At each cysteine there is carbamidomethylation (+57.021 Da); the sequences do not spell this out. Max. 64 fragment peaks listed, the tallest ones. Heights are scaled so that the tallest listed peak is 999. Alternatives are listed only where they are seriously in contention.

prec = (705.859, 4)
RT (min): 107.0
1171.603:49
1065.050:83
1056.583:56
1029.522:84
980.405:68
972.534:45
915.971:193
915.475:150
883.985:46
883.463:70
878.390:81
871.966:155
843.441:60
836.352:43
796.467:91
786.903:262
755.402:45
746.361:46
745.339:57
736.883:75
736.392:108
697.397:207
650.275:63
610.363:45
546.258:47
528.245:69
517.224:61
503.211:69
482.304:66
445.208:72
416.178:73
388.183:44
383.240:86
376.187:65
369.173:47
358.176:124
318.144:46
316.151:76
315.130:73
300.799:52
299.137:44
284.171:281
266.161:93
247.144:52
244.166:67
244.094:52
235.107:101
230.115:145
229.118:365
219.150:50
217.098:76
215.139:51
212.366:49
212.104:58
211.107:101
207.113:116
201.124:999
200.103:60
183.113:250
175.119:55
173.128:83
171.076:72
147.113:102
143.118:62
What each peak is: y1 at 147.113, int(QA) at 200.103, a2 at 201.124, int(FS-28) at 207.113, b2-18 at 211.107, int(TQ-18) at 212.104, int(IT) at 215.139, int(FS-18) at 217.098, int(VF-28) at 219.150, b2 at 229.118, int(TQ) at 230.115, int(FS) at 235.107, int(VF) at 247.144, y7^3 at 266.161, y2 at 284.171, int(QAD) at 315.130, int(DLS) at 316.151, b3-18 at 358.176, b3 at 376.187, y3 at 383.240, int(STQA) at 388.183, int(TQAD) at 416.178, b4-18 at 445.208, y4 at 482.304, b5-18 at 546.258, y5 at 610.363, y6 at 697.397, y13^2 at 736.392, b7-18 at 745.339, y14^2 at 786.903, y7 at 796.467, y15^2 at 843.441, y16^2 at 871.966, b8 at 878.390, y17^2 at 915.475, y17^2 M+1 at 915.971, y19^2 at 1029.522, y9 at 1056.583, y20^2 at 1065.050, y10 at 1171.603
Assignment: EVFSTQADLSGITGDKDLM[Oxidation]VSQVVHK - 99%
Modifications: oxidation on M19; Molecular formula: C121H198N32O43S; Cleavages seen: 19 of 25; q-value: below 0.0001; Residues whose order the peaks leave open: E1-V2, S4-Q6, G14-K16, L18-M19

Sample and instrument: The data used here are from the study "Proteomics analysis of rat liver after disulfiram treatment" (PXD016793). The sample is from Rattus norvegicus. Digest: trypsin. Measured on Q Exactive (HCD).